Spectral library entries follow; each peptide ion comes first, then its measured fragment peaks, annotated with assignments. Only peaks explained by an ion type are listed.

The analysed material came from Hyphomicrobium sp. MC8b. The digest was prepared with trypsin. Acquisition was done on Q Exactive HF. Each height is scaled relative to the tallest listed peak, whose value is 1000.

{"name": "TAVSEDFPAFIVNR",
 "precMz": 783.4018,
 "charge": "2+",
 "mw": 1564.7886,
 "peak_list": [[120.081, 161, "immonium F"], [141.102, 26, "int PA-28"], [143.118, 21, "int AV-28"], [145.097, 401, "a2"], [158.092, 18, "y1-17"], [159.113, 25, "int VS-28"], [169.097, 99, "int PA"], [171.112, 42, "int AV"], [173.092, 766, "b2"], [175.119, 145, "y1"], [187.107, 113, "int VS"], [189.087, 47, "int SE-28"], [199.070, 20, "int SE-18"], [217.082, 96, "int SE"], [254.149, 17, "b3-18"], [261.159, 17, "int FI"], [263.103, 19, "int DF"], [272.132, 25, "y2-17"], [272.161, 104, "b3"], [289.160, 74, "y2"], [316.165, 113, "int FPA"], [332.107, 181, "int SED"], [341.182, 44, "b4-18"], [388.230, 130, "y3"], [429.248, 78, "int PAFI"], [431.177, 57, "int VSED"], [501.311, 87, "y4"], [528.316, 22, "int PAFIV"], [585.253, 18, "b6-18"], [648.381, 59, "y5"], [719.414, 81, "y6"], [799.443, 73, "y7-17"], [816.473, 1000, "y7"], [946.509, 24, "y8-17"], [963.540, 538, "y8"], [1078.566, 282, "y9"], [1189.596, 21, "y10-18"], [1207.616, 123, "y10"], [1276.625, 17, "y11-18"], [1277.614, 28, "y11-17"], [1294.641, 451, "y11"]]}
Estimated probability: 99%